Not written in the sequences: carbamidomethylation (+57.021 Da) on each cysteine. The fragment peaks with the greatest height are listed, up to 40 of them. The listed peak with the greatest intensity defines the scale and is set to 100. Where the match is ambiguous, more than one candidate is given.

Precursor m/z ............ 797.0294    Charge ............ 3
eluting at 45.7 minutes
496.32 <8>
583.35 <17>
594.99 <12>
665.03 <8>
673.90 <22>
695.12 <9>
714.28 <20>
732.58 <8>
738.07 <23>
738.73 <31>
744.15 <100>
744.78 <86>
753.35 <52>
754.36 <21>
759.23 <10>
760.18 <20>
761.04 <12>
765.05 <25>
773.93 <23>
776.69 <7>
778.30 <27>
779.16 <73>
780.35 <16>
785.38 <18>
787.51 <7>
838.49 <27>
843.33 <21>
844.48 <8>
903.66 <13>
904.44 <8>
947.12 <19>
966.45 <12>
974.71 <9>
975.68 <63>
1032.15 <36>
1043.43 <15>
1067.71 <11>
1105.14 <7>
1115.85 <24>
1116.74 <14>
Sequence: ASPALGSGHHDGSGDSLEMSSLDR[+6.0201] (0.99)
Modified residues: a heavy SILAC label on R24 | Molecular formula: C89[13C]6H151N31O39S | Calculated mass: 2388.0707 Da | Bond coverage: 12 of 23 | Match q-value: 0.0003 | Measured neutral mass: 2388.066 Da | Order taken from the database: A1-S2, G6-H9, D11-D15, S16-L17, S21-D23
Fragment ions:
496.32 <8> (y4)
583.35 <17> (y5)
594.99 <12> (?)
665.03 <8> (?)
673.90 <22> (b15++)
695.12 <9> (?)
714.28 <20> (y6)
732.58 <8> (?)
738.07 <23> (y14++)
738.73 <31> (?)
744.15 <100> (?)
744.78 <86> (?)
753.35 <52> (?)
754.36 <21> (?)
759.23 <10> (?)
760.18 <20> (?)
761.04 <12> (?)
765.05 <25> (?)
773.93 <23> (b17++)
776.69 <7> (?)
778.30 <27> (b9)
779.16 <73> (?)
780.35 <16> (?)
785.38 <18> (?)
787.51 <7> (?)
838.49 <27> (b18++)
843.33 <21> (y7)
844.48 <8> (y7 isotope)
903.66 <13> (y17++ or b19++)
904.44 <8> (?)
947.12 <19> (y18++ or b20++)
966.45 <12> (?)
974.71 <9> (?)
975.68 <63> (y19++)
1032.15 <36> (y20++)
1043.43 <15> (y9)
1067.71 <11> (y21++)
1105.14 <7> (b23++)
1115.85 <24> (y22++)
1116.74 <14> (?)

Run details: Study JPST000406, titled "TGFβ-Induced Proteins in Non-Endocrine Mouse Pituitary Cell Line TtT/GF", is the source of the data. Source species: Mus musculus. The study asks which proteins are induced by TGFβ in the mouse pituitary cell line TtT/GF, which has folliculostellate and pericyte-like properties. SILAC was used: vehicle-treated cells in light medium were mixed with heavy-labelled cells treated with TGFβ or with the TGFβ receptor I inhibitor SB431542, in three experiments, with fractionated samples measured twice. Recorded for this sample: strain: TtT/GF; material: cultured cells; silac mix: vehicle (light) and TGFβ (heavy); fraction: fraction 5. Digestion enzyme: trypsin. What were the spectra measured on? LTQ Orbitrap. MS2 resolution: low (0.5 m/z tolerance).